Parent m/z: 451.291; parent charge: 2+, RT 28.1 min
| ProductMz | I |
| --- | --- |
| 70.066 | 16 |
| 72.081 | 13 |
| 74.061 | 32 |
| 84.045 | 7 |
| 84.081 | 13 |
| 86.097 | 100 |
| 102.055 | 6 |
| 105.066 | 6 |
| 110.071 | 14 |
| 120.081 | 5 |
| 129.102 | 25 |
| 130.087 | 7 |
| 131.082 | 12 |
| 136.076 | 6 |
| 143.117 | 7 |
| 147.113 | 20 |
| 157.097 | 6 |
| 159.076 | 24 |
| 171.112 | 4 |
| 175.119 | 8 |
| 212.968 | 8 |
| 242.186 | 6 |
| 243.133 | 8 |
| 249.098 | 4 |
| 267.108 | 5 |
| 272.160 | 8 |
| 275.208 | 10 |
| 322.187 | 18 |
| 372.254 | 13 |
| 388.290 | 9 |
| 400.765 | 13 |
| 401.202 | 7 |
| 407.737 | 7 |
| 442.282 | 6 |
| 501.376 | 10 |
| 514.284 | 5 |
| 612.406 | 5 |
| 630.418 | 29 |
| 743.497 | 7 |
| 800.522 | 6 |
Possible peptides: {"TGIEIIKK": "high, 99%"}
Molecular formula: C41H76N10O12 | Calculated monoisotopic mass: 900.5644 Da | Protein: 60 kDa heat shock protein, mitochondrial (HSPD1, P31081) | Protein positions: 463-470 | Organism: Bos taurus | Neutral mass: 900.567 Da
Matched peaks:
- a1, 74.061
- imm. E-H2O, 84.045
- imm. K-NH3, 84.081
- imm. L/I, 86.097
- imm. E, 102.055
- y1-H2O, 129.102
- y1-NH3, 130.087
- a2, 131.082
- int. GI-CO, 143.117
- y1, 147.113
- b2, 159.076
- int. GI, 171.112
- int. IK, 242.186
- int. IE, 243.133
- b3, 272.160
- y2, 275.208
- y6²⁺, 372.254
- y3, 388.290
- y7²⁺, 400.765
- b4, 401.202
- precursor-H2O²⁺, 442.282
- y4, 501.376
- b5, 514.284
- y5-H2O, 612.406
- y5, 630.418
- y6, 743.497
- y7, 800.522

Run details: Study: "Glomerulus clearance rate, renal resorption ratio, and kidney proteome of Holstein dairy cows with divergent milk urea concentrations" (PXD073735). This sample is of Bos taurus origin. The study asks why Holstein dairy cows with high milk urea concentrations have lower renal clearance of urea, uric acid and creatinine. It compares renal clearance and the kidney cortex and medulla proteome of 9 high-milk-urea cows with 9 low-milk-urea cows kept on the same diet. Conditions of this sample: strain: German Holstein; material: kidney cortex and medulla; medium: total mixed ration, 15% crude protein. Proteolytic enzyme: trypsin. MS used: Q Exactive HF.